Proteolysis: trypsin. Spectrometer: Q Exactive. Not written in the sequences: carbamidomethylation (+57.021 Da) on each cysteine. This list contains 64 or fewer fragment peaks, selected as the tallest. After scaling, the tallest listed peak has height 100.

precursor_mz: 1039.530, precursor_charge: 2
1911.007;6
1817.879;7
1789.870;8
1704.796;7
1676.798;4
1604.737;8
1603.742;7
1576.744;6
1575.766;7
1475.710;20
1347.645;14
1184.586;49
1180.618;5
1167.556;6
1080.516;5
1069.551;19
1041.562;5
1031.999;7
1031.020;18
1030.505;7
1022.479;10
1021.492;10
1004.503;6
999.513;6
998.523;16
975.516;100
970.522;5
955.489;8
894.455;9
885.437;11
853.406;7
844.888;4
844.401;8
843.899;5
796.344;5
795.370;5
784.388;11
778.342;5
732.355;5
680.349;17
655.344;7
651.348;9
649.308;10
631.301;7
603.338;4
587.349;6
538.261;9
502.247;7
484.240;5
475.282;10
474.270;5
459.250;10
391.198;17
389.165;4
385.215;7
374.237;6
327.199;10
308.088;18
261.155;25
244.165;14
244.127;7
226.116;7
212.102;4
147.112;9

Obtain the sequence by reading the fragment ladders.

At charge 2+, a precursor m/z of 1039.530 gives a neutral mass of 2077.045 Da.

y ions in order from the C-terminus, measured from water plus a proton (19.018):
y1 147.112: +128.094 = K
y2 261.155: +114.043 = N
y3 374.237: +113.082 = L/I
y4 475.282: +101.045 = T
y5 603.338: +128.056 = Q
y7 894.455: +291.117 = a gap that fits Q + Y (order open)
y ion 1080.516: +186.061 = a gap that fits W, or A + D, or E + G (order open)
Step from the final y ion to the whole peptide (MH+): 997.54 = an unassigned stretch

The b ions, taken from the N-terminus, build up from a proton (1.007):
b ion 385.215: +384.208 = an unassigned stretch
b ion 655.344: +270.129 = a gap that fits N + R (order open)
b ion 784.388: +129.044 = E
b ion 885.437: +101.049 = T
b ion 998.523: +113.086 = L/I
b ion 1069.551: +71.028 = A
b ion 1184.586: +115.035 = D
b ion 1347.645: +163.059 = Y
b ion 1475.710: +128.065 = Q
b ion 1704.796: +229.086 = a gap that fits D + N (order open)
b ion 1817.879: +113.083 = L/I
Delta (MH+ - H2O - last b): 242.16 = an unassigned stretch

Sequence with mass gaps: {384.208}{270.129}ETLADYQQTLNK. L stands for leucine or isoleucine, which have the same mass.

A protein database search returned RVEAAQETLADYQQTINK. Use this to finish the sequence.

Gap 384.208 -> RVE (384.212)
Gap 270.129 -> AAQ (270.133)
The peptide's calculated mass is 2077.044 Da.

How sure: 0.99
Annotation: y1 at 147.112, y2-NH3 at 244.127, y2 at 261.155, y3 at 374.237, b3 at 385.215, y4 at 475.282, y5 at 603.338, b6 at 655.344, b7 at 784.388, b15-H2O++ at 843.899, b15-NH3++ at 844.401, b8 at 885.437, y7 at 894.455, a9 at 970.522, b9 at 998.523, precursor-H2O++ at 1030.505, precursor-NH3++ at 1031.020, a10 at 1041.562, b10 at 1069.551, y9 at 1080.516, b11-NH3 at 1167.556, b11 at 1184.586, b12 at 1347.645, b13 at 1475.710, a14 at 1575.766, b14 at 1603.742, b14 13C at 1604.737, y15-NH3 at 1676.798, b15 at 1704.796, b16 at 1817.879